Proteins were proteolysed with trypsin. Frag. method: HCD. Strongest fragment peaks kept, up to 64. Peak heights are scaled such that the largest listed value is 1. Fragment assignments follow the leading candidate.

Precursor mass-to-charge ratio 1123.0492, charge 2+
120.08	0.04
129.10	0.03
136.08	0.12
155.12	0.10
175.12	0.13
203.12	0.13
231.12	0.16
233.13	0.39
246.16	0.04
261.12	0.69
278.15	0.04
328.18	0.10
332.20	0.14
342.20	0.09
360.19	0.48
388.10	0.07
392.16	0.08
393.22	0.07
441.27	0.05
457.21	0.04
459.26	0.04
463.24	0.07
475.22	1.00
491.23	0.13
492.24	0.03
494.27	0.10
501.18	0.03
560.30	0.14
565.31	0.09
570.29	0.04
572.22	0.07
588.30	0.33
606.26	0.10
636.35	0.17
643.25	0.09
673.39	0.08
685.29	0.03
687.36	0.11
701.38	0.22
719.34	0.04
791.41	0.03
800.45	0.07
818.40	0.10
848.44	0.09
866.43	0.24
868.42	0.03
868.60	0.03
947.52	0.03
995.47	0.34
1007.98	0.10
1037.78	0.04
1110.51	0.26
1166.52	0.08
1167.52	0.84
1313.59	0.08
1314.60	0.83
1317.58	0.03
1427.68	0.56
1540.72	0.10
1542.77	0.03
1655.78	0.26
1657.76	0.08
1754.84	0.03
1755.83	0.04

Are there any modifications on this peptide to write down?
Modified: yes (deamidation on N11).

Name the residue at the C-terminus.
It is arginine (R).

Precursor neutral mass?
Applying (m/z − 1.00728) × 2 yields 2244.084 Da.

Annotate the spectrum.
120.08 -> imm(F); 136.08 -> imm(Y); 175.12 -> y1+; 203.12 -> a2+; 231.12 -> b2+; 233.13 -> internal-PY-CO; 246.16 -> y2+; 261.12 -> internal-PY; 328.18 -> internal-VDI; 342.20 -> internal-DIL; 360.19 -> internal-PYV; 392.16 -> internal-MPY; 393.22 -> y3+; 441.27 -> internal-VDIL; 463.24 -> a4+; 475.22 -> internal-PYVD; 491.23 -> b4+; 494.27 -> y4+; 565.31 -> y5+; 588.30 -> internal-PYVDI; 636.35 -> y6+; 701.38 -> internal-PYVDIL; 818.40 -> b7+; 866.43 -> y8+; 995.47 -> y9+; 1007.98 -> y18++; 1110.51 -> y10+; 1167.52 -> y11+; 1314.60 -> y12+; 1427.68 -> y13+; 1655.78 -> y15+; 1754.84 -> y16+; 1755.83 -> y16+ isotope

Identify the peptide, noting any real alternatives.
VMPYVDILFGN[Deamidated]ETEAATFAR (confidence 0.99)

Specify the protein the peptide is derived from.
Adenosine kinase (ADK, P55263), residues 230 to 249.

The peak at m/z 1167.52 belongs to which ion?
The peak at m/z 1167.52 is assigned to y11+, which represents the last 11 residues (GNETEAATFAR), charge 1+.